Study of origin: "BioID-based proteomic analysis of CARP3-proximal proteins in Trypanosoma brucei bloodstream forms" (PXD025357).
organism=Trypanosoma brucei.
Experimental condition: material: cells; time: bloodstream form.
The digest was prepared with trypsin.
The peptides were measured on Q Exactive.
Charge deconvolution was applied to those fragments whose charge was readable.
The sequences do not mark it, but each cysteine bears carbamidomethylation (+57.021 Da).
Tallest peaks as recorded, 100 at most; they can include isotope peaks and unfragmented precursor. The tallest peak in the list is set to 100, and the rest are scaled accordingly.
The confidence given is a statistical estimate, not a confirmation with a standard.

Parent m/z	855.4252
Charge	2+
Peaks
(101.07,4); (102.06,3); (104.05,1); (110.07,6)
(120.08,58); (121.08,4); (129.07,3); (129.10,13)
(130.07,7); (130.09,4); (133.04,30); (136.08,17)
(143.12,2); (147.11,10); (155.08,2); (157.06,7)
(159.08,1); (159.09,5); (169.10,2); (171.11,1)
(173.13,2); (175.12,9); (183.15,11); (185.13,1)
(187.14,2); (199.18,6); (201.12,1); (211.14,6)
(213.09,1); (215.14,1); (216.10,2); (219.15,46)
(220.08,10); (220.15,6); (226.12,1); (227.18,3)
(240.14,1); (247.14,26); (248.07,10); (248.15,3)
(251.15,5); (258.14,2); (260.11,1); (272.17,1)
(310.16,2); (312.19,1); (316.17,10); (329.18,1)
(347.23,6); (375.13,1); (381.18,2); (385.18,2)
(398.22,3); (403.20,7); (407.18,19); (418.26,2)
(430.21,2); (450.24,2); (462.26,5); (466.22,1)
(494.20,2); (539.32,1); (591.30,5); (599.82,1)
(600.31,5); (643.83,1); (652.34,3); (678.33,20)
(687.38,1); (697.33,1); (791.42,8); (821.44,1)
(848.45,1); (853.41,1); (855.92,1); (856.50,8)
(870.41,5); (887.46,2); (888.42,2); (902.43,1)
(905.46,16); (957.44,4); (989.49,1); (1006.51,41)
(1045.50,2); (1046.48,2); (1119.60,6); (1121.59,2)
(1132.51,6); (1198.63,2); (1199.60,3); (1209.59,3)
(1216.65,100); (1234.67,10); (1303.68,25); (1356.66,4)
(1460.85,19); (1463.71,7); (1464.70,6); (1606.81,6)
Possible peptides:
1. FVCSPITNLSEDSLK - 0.99
Modifications: only the fixed ones
Precursor error: +1.0 ppm
Taxon: Trypanosoma brucei
Measured neutral mass: 1708.836 Da
Identified fragments: 147.11 -> y1 | 347.23 -> y3 | 462.26 -> y4 | 591.30 -> y5 | 678.33 -> y6 | 791.42 -> y7 | 905.46 -> y8 | 1006.51 -> y9 | 1119.60 -> y10 | 1216.65 -> y11 | 1303.68 -> y12 | 652.34 -> y12 2+ | 1463.71 -> y13 | 247.14 -> b2 | 407.18 -> b3 | 129.10 -> y1-H2O | 130.09 -> y1-NH3 | 888.42 -> y8-NH3 | 1198.63 -> y11-H2O | 599.82 -> y11-H2O 2+ | 600.31 -> y11-NH3 2+ | 643.83 -> y12-NH3 2+ | 219.15 -> a2 | 173.13 -> int. LS-CO | 183.15 -> int. PI-CO | 187.14 -> int. IT-CO | 201.12 -> int. LS | 211.14 -> int. PI | 215.14 -> int. IT | 216.10 -> int. TN | 220.08 -> int. CS-CO | 248.07 -> int. CS | 260.11 -> int. VC | 312.19 -> int. PIT | 329.18 -> int. ITN | 539.32 -> int. PITNL | 102.06 -> immonium E | 120.08 -> immonium F | 133.04 -> immonium C(cam) | 121.08 -> immonium F 13C | 220.15 -> a2 13C | 248.15 -> b2 13C